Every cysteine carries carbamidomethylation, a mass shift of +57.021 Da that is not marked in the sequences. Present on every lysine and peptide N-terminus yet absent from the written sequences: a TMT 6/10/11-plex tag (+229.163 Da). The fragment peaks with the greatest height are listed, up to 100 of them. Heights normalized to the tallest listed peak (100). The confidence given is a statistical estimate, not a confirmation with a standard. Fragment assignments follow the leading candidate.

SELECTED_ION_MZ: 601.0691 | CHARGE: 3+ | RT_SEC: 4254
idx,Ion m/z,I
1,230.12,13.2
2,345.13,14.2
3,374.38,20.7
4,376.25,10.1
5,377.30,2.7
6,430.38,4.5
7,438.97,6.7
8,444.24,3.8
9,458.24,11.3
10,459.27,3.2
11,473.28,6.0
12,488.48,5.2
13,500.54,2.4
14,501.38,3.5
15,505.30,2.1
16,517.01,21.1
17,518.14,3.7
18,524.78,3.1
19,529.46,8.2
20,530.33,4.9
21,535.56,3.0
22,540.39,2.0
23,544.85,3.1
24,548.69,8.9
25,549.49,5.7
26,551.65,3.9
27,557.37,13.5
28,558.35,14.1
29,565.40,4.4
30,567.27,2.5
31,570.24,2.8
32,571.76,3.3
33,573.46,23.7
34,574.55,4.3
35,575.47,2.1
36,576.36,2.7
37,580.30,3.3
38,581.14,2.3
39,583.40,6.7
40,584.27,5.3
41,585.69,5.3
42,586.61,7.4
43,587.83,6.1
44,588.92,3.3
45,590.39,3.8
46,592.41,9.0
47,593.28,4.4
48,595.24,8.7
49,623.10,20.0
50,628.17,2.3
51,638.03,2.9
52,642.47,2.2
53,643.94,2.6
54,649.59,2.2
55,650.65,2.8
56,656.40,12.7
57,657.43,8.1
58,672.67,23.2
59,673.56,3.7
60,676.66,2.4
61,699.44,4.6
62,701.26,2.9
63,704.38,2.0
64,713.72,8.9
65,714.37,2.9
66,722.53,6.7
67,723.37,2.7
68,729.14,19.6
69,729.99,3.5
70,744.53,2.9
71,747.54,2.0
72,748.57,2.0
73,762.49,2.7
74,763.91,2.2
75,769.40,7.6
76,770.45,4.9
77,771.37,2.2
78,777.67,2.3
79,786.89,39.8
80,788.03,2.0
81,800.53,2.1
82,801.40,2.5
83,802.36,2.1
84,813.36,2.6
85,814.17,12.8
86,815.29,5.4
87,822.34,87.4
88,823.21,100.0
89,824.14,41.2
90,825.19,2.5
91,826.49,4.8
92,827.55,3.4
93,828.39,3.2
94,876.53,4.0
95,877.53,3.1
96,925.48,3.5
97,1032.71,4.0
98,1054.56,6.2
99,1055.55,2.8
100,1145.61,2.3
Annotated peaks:
b1	345.13
y1	376.25
y1+i	377.30
b2	458.24
b2+i	459.27
y5^2	517.01
b3	557.37
y6^2	573.46
precursor-H2O^3	595.24
y7^2	623.10
b4	656.40
y8^2	672.67
b9^2	713.72
y9^2	729.14
b5	769.40
b5+i	770.45
b6	826.49
y3	876.53
b7	925.48
y5	1032.71
Peptide call: DIVVLGVE(me)KK - 90%
Mods: methylation on E8 | Molecular formula: C75[13C]12H152N15[15N]3O21 | Theoretical neutral mass: 1800.1693 Da | Precursor mass error: +9.0 ppm | Share of listed intensity explained: 27% | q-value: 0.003 | From protein: Proteasome subunit alpha type-7 (PSMA7, O14818) | Species: Homo sapiens | Stretches of unproven order: E8-K9

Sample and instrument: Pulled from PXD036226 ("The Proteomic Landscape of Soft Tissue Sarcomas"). Organism of origin: Homo sapiens. Sample conditions: material: formalin-fixed paraffin-embedded tumour tissue; clinical group: soft tissue sarcoma; mixed: 10 sarcoma patient samples plus pooled reference; fraction: high-pH fraction 05. The protease used was trypsin. MS instrument: Orbitrap Fusion Lumos | fragmentation: CID. The fragment scans are low resolution (about ±0.5 m/z).